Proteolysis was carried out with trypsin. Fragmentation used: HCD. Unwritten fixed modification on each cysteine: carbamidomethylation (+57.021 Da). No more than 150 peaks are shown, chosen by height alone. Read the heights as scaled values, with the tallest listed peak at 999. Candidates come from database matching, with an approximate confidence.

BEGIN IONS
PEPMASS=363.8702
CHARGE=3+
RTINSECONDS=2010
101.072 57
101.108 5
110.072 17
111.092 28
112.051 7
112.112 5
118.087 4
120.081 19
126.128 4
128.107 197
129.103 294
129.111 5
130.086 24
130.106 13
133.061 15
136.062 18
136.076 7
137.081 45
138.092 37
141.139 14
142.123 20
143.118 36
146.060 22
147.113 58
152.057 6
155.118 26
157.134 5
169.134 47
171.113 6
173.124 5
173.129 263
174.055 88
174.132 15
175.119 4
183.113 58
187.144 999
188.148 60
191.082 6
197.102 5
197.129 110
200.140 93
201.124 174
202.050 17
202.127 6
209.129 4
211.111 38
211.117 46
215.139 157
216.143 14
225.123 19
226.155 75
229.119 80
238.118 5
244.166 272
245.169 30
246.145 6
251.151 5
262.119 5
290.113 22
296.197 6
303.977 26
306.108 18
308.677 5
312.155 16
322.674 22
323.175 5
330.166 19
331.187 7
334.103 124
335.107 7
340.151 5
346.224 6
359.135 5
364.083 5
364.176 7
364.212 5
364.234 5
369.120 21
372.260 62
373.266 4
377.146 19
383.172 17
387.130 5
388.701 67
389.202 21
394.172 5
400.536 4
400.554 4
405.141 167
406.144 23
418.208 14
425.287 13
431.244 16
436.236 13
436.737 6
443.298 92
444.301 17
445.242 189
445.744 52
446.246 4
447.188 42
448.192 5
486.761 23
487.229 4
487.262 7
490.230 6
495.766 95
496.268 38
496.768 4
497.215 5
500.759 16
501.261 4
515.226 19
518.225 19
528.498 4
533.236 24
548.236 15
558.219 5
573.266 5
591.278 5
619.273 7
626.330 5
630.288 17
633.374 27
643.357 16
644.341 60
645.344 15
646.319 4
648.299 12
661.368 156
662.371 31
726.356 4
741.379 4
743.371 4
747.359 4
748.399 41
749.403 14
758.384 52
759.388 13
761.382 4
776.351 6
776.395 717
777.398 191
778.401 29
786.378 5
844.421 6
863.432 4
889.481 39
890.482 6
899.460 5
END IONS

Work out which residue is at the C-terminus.
Residue: lysine (K).

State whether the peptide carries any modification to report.
Yes, dioxidation on W5.

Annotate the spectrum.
[(101.108, "immonium K"), (129.103, "y1-H2O"), (130.086, "y1-NH3"), (130.106, "y1-H2O M+1"), (147.113, "y1"), (173.129, "a2"), (174.132, "a2 M+1"), (183.113, "b2-H2O"), (187.144, "int. TL-CO"), (188.148, "int. TL-CO M+1"), (197.129, "int. TL-H2O"), (200.140, "int. AK"), (201.124, "b2"), (202.127, "b2 M+1"), (215.139, "int. TL"), (216.143, "int. TL M+1"), (226.155, "y2-H2O"), (229.119, "int. LD"), (244.166, "y2"), (245.169, "y2 M+1"), (262.119, "int. W(+31.99)A-CO"), (290.113, "int. W(+31.99)A"), (296.197, "b3-H2O"), (306.108, "int. DW(+31.99)-CO"), (312.155, "int. TLD-H2O"), (322.674, "y5-NH3 2+"), (323.175, "y5-NH3 2+ M+1"), (330.166, "int. TLD"), (331.187, "y5 2+"), (334.103, "int. DW(+31.99)"), (335.107, "int. DW(+31.99) M+1"), (372.260, "y3"), (373.266, "y3 M+1"), (388.701, "y6 2+"), (389.202, "y6 2+ M+1"), (405.141, "int. DW(+31.99)A"), (406.144, "int. DW(+31.99)A M+1"), (418.208, "int. W(+31.99)AK"), (425.287, "y4-H2O"), (436.236, "y7-H2O 2+"), (436.737, "y7-H2O 2+ M+1"), (443.298, "y4"), (444.301, "y4 M+1"), (445.242, "y7 2+"), (445.744, "y7 2+ M+1"), (446.246, "y7 2+ M+2"), (447.188, "int. LDW(+31.99)"), (448.192, "int. LDW(+31.99) M+1"), (486.761, "y8-H2O 2+"), (487.262, "y8-H2O 2+ M+1"), (495.766, "y8 2+"), (496.268, "y8 2+ M+1"), (496.768, "y8 2+ M+2"), (518.225, "int. LDW(+31.99)A"), (533.236, "int. DW(+31.99)AK"), (548.236, "int. TLDW(+31.99)"), (644.341, "y5-NH3"), (645.344, "y5-NH3 M+1"), (661.368, "y5"), (662.371, "y5 M+1"), (758.384, "y6-H2O"), (759.388, "y6-H2O M+1"), (776.395, "y6"), (777.398, "y6 M+1"), (778.401, "y6 M+2"), (889.481, "y7"), (890.482, "y7 M+1")]

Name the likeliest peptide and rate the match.
VTLDW(+31.99)AKPK
Chance of being right: 90%
Could also be: none close

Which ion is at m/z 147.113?
The ion observed at m/z 147.113 is y1. It represents the last residue (K), charge 1+.

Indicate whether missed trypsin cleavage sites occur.
Count: 0.

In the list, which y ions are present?
y1, y2, y3, y4, y5, y6, y7 and y8.

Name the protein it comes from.
Nucleolin (Ncl, P09405), residues 637 to 645.